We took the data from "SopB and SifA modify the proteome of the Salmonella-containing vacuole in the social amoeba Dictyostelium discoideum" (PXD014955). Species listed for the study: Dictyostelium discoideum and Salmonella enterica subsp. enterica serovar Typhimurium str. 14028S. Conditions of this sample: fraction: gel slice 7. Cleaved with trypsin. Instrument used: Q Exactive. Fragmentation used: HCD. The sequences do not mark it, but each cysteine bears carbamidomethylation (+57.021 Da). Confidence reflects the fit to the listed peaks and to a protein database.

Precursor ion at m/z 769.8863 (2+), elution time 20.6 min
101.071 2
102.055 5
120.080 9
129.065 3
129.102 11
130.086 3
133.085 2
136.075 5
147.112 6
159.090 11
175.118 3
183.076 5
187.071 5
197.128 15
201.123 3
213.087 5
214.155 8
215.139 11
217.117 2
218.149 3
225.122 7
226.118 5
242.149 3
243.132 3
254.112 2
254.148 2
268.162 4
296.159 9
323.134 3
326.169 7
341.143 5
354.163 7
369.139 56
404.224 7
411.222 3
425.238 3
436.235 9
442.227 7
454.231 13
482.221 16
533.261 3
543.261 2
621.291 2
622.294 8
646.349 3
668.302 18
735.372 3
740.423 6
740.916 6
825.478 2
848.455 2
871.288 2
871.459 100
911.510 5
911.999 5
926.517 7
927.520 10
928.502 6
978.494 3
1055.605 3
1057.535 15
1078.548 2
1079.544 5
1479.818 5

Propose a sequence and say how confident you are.
(-17.03)-QAADLWPQLEATGR
Posterior probability: 0.99
Runners-up: none close

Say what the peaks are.
y1 175.118
y4 404.224
y5 533.261
y6 646.349
y8 871.459
y8^2 436.235
y9 1057.535
b2 183.076
b3 254.112
b4 369.139
b5 482.221
b6 668.302
a3 226.118
a4 341.143
a5 454.231
AD internal 187.071
QL-28 internal 214.155
LE-28 internal 215.139
LE-18 internal 225.122
QL internal 242.149
LE internal 243.132
QLEA internal 442.227
immonium Q 101.071
immonium E 102.055
immonium W 159.090

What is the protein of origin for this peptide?
Asl1-like glycosyl hydrolase catalytic domain-containing protein (DDB_G0281609, Q54TQ9, Dictyostelium discoideum), residues 106 to 119.

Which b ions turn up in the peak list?
b2, b3, b4, b5 and b6.

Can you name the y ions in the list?
y1, y4, y5, y6, y8 and y9.

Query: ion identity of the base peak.
The signal at m/z 871.459 corresponds to y8, namely the last 8 residues (PQLEATGR), charge 1+.